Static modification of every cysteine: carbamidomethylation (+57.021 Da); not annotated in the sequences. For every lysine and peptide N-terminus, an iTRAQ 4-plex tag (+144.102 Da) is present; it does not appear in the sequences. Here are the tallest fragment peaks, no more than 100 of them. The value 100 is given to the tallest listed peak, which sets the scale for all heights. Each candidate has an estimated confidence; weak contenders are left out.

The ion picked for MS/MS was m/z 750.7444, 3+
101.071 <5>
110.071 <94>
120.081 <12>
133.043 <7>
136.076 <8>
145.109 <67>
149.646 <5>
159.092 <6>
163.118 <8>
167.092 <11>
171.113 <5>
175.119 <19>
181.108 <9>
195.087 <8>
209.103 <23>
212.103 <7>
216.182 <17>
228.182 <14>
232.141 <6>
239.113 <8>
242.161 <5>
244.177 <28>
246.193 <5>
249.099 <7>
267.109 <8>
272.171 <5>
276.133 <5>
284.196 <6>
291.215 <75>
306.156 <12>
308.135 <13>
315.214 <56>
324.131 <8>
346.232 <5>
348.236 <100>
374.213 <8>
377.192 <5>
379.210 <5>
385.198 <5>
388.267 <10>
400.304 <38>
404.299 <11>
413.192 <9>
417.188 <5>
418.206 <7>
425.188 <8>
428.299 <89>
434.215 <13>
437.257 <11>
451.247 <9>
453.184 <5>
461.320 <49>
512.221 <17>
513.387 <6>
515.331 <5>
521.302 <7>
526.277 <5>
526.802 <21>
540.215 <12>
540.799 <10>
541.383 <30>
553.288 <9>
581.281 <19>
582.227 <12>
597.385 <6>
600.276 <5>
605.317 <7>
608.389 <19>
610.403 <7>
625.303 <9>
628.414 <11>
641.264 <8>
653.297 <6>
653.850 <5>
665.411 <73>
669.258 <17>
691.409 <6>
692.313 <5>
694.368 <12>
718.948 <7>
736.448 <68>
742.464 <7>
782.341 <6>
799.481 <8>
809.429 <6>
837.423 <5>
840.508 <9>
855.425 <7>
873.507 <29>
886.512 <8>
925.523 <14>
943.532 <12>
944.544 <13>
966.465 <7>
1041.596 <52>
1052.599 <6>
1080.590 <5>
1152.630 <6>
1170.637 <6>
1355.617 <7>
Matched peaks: y_1 291.215, y_2 348.236, y_3 461.320, y_4 608.389, y_5 665.411, y_6 736.448, y_7 873.507, y_7^2 437.257, y_8 944.544, y_9 1041.596, y_9^2 521.302, y_10 1170.637, y_17^2 855.425, b_1 244.177, b_2 315.214, b_3 428.299, b_4 541.383, b_5 628.414, b_7 742.464, b_8 799.481, b_9 886.512, b_10 943.532, b_11 1080.590, b_11^2 540.799, b_12^2 605.317, b_13^2 653.850, y_10-H2O 1152.630, b_5-H2O 610.403, b_10-H2O 925.523, a_1 216.182, a_3 400.304, a_4 513.387, a_11 1052.599, internal GH-CO 167.092, internal IG 171.113, internal AH-CO 181.108, internal GH 195.087, internal AH 209.103, internal HE-CO 239.113, internal HE-H2O 249.099, internal HE 267.109, internal AGF 276.133, internal PAH 306.156, internal GHE 324.131, internal PAHA 377.192, internal HAGF 413.192, internal PAHAG 434.215, internal PAHAGF 581.281, immonium H 110.071, immonium F 120.081, tag ion 145.109
Putative IDs:
- VALLSGGGSGHEPAHAGFIGK	99%
Mods: only the fixed ones
Elemental formula: C95[13C]6H160N28[15N]2O28
Monoisotopic mass: 2249.2160 Da
Share of listed intensity explained: 75%
From protein: Triokinase/FMN cyclase (Tkfc, Q8VC30)
Organism: Mus musculus
Precursor neutral mass: 2249.211 Da
Residues the ladder does not order: none

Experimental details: The analysed material came from Mus musculus. enzyme=trypsin. Run on Q Exactive.